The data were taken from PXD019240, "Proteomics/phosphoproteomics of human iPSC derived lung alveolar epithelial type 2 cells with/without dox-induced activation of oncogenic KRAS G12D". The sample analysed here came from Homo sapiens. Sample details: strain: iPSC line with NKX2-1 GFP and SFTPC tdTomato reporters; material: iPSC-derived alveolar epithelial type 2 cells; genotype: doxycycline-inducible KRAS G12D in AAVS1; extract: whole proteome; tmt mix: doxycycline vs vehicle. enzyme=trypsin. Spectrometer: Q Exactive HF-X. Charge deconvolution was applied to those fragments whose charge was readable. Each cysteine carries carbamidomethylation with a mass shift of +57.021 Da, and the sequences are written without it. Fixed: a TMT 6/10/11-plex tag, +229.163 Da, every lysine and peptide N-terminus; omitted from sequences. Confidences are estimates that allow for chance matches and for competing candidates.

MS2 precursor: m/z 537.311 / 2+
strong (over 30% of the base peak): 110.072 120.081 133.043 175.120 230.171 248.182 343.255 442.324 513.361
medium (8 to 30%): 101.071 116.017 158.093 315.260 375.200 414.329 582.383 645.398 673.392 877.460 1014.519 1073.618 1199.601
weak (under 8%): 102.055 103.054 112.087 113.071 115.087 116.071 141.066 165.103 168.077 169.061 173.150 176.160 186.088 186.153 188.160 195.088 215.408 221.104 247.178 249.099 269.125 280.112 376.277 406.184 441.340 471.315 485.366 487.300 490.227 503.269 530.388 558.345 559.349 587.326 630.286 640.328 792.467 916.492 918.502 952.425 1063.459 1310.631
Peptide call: LEDAQLR
Estimated confidence: 70%
Neutral mass: 1072.607 Da
Ions assigned:
101.071 → Q immonium
102.055 → E immonium
112.087 → R-NH3 immonium
158.093 → y1-NH3
175.120 → y1
230.171 → cleaved tag
315.260 → a1
343.255 → b1
487.300 → y4
587.326 → b3
1073.618 → precursor